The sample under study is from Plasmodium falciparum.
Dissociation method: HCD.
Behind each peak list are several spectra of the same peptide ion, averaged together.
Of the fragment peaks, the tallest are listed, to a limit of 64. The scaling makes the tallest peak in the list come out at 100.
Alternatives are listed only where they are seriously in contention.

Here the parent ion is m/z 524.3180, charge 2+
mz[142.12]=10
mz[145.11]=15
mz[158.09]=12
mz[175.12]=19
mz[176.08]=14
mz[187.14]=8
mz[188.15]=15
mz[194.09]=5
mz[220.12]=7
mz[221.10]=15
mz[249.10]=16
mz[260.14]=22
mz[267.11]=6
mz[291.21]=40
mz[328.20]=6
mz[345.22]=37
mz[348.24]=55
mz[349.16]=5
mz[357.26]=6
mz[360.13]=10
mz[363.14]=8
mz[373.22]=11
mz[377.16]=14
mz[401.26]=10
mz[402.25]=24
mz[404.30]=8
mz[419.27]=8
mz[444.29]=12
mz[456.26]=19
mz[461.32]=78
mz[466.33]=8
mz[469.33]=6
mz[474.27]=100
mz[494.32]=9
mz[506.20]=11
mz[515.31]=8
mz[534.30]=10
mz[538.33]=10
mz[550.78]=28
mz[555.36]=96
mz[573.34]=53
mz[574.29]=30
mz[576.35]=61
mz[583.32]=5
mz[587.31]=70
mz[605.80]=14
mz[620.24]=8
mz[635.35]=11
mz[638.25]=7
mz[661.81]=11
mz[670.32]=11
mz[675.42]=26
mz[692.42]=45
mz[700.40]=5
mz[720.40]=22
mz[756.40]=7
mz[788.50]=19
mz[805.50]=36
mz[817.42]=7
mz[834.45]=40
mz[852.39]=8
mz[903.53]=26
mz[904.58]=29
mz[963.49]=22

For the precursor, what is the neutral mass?
1046.621 Da, obtained as 2 × (m/z − 1.00728).

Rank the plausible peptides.
(itraq4)-DLVDIGK(itraq4), secure

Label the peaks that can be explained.
intact tag	145.11
b1	260.14
y1	291.21
a2	345.22
y2	348.24
b2	373.22
a3	444.29
y3	461.32
precursor-H2O^2	515.31
y4	576.35
b4	587.31
y5	675.42
b5	700.40
y6	788.50

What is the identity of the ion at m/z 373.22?
That's b2 at m/z 373.22, in other words the first 2 residues (DL), charge 1+.

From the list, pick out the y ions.
y1, y2, y3, y4, y5 and y6.